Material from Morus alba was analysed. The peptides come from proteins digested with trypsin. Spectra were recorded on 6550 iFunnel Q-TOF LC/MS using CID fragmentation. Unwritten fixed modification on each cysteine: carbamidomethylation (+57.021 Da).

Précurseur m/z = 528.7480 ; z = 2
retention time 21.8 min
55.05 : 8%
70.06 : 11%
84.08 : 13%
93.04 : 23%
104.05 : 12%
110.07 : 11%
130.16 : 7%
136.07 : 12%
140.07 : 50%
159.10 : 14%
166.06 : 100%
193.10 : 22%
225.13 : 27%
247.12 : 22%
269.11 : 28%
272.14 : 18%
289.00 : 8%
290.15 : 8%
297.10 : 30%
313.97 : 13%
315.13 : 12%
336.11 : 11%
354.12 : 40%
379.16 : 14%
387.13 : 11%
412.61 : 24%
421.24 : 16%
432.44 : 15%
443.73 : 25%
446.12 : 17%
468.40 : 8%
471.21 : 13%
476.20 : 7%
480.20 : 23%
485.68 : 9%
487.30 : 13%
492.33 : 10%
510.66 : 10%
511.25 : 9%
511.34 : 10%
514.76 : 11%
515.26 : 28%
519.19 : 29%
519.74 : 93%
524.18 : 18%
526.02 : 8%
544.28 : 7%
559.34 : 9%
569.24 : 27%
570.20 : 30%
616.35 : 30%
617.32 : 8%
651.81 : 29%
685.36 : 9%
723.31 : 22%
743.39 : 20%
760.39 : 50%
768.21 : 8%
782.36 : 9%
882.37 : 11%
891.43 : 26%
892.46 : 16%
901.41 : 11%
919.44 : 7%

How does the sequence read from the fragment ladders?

Precursor record: m/z 528.7480 | charge 2+ | neutral mass 1055.481 Da.

We read the y series from the C-terminus, starting from water plus a proton (19.018):
y(n) 487.30: +468.28 = an unread stretch
y(n) 616.35: +129.05 = E
y(n) 760.39: +144.04 = tentatively G + S, order unknown
y(n) 891.43: +131.04 = M
How far from the last y ion to MH+? 165.06 = H with the terminal +27.99

b ladder, read from the N-terminal end, beginning with a proton (1.007):
b1 166.06: +165.05 = H with the terminal +27.99
b2 297.10: +131.04 = M
b3 354.12: +57.02 = G
b5 570.20: +216.08 = tentatively D + T, or E + S, order unknown
b(n) 882.37: +312.17 = an unread stretch
Last b -> MH+ - H2O (whole peptide): 156.11 = R

Across the two ladders, b 354.12 to the complement of y 616.35: 87.03 = S

So far the sequence reads [Formyl]-HMGSE<312.17>R, with masses in place of the unread parts.

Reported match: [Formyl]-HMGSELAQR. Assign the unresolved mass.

LAQ weighs 312.180, for the gap of 312.17.
The peptide's calculated mass is 1055.482 Da.

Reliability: 85%
Identified fragments:
m/z 104.05: imm. M
m/z 110.07: imm. H
m/z 166.06: b1
m/z 269.11: a2
m/z 297.10: b2
m/z 336.11: b3-H2O
m/z 354.12: b3
m/z 487.30: y4
m/z 519.74: p-H2O 2+
m/z 570.20: b5
m/z 616.35: y5
m/z 685.36: y6-H2O
m/z 760.39: y7
m/z 882.37: b8
m/z 891.43: y8